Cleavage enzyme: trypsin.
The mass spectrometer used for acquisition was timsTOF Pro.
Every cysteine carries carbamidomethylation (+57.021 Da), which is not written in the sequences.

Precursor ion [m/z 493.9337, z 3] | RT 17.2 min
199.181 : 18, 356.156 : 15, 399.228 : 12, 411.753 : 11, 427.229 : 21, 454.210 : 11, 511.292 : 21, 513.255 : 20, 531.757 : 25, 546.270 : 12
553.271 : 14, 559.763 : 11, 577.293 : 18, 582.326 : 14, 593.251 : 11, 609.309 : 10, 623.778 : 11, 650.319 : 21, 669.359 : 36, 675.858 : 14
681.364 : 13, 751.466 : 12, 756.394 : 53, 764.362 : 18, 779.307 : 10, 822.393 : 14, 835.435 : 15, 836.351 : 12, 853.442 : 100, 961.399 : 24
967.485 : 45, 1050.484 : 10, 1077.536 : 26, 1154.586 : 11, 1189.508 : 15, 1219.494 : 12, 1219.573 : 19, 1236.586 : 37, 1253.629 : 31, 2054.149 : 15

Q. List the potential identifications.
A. LITGQNPSSAHAVGK - 99%

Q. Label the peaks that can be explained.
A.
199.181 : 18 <a2>, 356.156 : 15 <?>, 399.228 : 12 <?>, 411.753 : 11 <?>, 427.229 : 21 <y9(2+)>, 454.210 : 11 <?>, 511.292 : 21 <y5>, 513.255 : 20 <?>, 531.757 : 25 <?>, 546.270 : 12 <?>
553.271 : 14 <?>, 559.763 : 11 <?>, 577.293 : 18 <?>, 582.326 : 14 <y6>, 593.251 : 11 <?>, 609.309 : 10 <?>, 623.778 : 11 <?>, 650.319 : 21 <?>, 669.359 : 36 <y7>, 675.858 : 14 <?>
681.364 : 13 <?>, 751.466 : 12 <?>, 756.394 : 53 <y8>, 764.362 : 18 <?>, 779.307 : 10 <?>, 822.393 : 14 <?>, 835.435 : 15 <y9-18>, 836.351 : 12 <?>, 853.442 : 100 <y9>, 961.399 : 24 <?>
967.485 : 45 <y10>, 1050.484 : 10 <?>, 1077.536 : 26 <y11-18>, 1154.586 : 11 <?>, 1189.508 : 15 <?>, 1219.494 : 12 <?>, 1219.573 : 19 <?>, 1236.586 : 37 <y13-17>, 1253.629 : 31 <y13>, 2054.149 : 15 <?>

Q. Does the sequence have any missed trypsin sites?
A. None.